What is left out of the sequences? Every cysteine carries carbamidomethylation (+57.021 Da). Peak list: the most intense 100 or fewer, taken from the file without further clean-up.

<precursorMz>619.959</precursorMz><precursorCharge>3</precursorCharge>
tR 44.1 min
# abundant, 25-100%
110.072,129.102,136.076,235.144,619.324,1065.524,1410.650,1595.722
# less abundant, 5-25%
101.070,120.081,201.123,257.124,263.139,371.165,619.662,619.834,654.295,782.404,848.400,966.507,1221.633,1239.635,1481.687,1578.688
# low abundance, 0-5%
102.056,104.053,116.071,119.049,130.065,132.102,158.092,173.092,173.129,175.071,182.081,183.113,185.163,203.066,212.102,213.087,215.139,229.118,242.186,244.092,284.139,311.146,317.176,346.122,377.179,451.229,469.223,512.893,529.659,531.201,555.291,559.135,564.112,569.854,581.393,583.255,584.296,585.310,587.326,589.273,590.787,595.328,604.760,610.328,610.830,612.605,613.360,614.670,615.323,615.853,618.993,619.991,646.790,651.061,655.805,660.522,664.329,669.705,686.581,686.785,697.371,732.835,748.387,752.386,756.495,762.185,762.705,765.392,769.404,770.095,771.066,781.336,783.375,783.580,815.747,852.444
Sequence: YVNATEDPWKANYRM (confidence 0.99)
Elemental formula: C83H120N22O25S | Matched intensity: 49% | Bonds covered: 9 of 14 | Organism: Mus musculus | Neutral mass: 1856.855 Da
Interpreted peaks: y3 at 469.223 | y4 at 583.255 | y5 at 654.295 | y6 at 782.404 | y8 at 1065.524 | y9^2 at 590.787 | y11 at 1410.650 | y12 at 1481.687 | y13 at 1595.722 | b2 at 263.139 | b3 at 377.179 | y10-NH3^2 at 646.790 | y12-NH3^2 at 732.835 | y13-NH3 at 1578.688 | a2 at 235.144 | int(AT) at 173.092 | int(DP) at 213.087 | int(PW) at 284.139 | int(TED) at 346.122 | imm E at 102.056 | imm M at 104.053 | imm Y at 136.076

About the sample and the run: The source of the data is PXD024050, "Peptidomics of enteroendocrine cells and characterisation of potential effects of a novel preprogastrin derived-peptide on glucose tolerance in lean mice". Sample source (organism): Mus musculus. Data were acquired on peptides that had not been treated with a protease. Spectrometer: Q Exactive.